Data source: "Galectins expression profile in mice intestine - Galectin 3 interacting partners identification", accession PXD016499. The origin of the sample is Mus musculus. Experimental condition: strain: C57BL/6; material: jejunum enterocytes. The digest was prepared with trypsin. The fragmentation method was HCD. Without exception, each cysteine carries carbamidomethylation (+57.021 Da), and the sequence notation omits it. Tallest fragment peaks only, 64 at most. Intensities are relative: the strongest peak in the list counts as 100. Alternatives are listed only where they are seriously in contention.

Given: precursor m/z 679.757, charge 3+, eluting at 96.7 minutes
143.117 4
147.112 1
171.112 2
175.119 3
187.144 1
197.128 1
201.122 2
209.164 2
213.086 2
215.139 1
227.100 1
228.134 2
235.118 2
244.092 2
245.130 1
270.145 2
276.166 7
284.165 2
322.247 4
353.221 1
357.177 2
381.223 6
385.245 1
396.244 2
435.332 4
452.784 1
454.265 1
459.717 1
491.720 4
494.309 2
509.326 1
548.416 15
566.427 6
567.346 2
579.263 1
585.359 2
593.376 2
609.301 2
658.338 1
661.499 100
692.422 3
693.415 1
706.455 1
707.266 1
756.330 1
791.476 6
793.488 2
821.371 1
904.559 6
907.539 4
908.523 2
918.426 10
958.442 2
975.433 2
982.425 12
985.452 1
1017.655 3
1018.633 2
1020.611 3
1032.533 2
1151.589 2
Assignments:
* 147.112 = y1
* 381.223 = y3
* 396.244 = b7++
* 452.784 = b8++
* 454.265 = y8++
* 494.309 = y4
* 509.326 = b9++
* 567.346 = y10++
* 593.376 = y5
* 692.422 = b6
* 706.455 = y6
* 791.476 = b7
* 793.488 = y7
* 904.559 = b8
* 907.539 = y8
* 1017.655 = b9
* 1020.611 = y9
Peptide call: [Delta:H(2)C(2)]-VRIPAEVLILNSIVLPHK - 60%
Measured neutral mass: 2036.249 Da